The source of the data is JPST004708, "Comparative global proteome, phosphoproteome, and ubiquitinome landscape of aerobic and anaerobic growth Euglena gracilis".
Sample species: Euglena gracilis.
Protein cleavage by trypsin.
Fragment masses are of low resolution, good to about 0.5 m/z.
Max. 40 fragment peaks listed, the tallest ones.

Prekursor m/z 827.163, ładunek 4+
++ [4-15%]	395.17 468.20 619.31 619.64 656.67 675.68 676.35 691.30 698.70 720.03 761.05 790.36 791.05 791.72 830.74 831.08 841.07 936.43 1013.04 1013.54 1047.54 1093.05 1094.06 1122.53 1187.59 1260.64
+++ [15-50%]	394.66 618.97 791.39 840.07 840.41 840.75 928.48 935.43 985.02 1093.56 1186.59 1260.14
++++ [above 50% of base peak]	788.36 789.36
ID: YRVAQ(+0.98)VIHGRWAM(+15.99)LGVLGC(+57.02)WFPEC(+57.02)INR (prob. 80%)
Annotation: [(691.30, "y(5)"), (788.36, "y(6)"), (935.43, "y(7)"), (468.20, "y(7)^2"), (619.31, "b(5)"), (720.03, "b(12)^2"), (928.48, "b(16)^2"), (985.02, "b(17)^2"), (1013.04, "b(18)^2"), (1093.56, "b(19)^2"), (1186.59, "b(20)^2"), (791.39, "b(20)^3"), (840.41, "b(21)^3"), (789.36, "y(6) iso1"), (936.43, "y(7) iso1")]